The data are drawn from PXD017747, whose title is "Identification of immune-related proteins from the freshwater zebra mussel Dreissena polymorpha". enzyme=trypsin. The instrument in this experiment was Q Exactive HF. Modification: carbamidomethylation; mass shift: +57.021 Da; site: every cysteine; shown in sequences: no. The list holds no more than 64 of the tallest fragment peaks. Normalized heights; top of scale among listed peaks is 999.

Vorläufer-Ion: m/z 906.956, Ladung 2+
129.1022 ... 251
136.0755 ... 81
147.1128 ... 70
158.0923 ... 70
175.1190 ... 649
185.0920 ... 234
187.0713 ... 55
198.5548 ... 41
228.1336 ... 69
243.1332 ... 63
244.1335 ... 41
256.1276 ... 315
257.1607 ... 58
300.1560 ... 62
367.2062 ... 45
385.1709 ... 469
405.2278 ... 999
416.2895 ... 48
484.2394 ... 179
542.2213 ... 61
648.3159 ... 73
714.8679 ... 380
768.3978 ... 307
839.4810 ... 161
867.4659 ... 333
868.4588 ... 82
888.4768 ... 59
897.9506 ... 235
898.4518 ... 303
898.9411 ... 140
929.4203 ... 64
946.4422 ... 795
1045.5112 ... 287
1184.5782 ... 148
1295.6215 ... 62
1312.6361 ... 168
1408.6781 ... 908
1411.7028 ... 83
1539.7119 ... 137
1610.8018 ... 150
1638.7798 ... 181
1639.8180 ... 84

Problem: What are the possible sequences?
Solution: [Acetyl]-AAAEVQRVPSNAGDMVR
Confidence: 99%

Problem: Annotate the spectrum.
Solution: 175.1190 y1; 405.2278 y3; 648.3159 y6; 946.4422 y9; 1045.5112 y10; 714.8679 y13(2+); 185.0920 b2; 256.1276 b3; 385.1709 b4; 484.2394 b5; 768.3978 b7; 867.4659 b8; 1408.6781 b14; 1539.7119 b15; 1638.7798 b16; 158.0923 y1-17; 257.1607 y2-17; 929.4203 y9-17; 1184.5782 y11-17; 1312.6361 y12-17; 1411.7028 y13-17; 1610.8018 y15-18; 228.1336 a3; 897.9506 precursor-18(2+); 898.4518 precursor-17(2+); 300.1560 int(AEV); 542.2213 int(PSNAGD)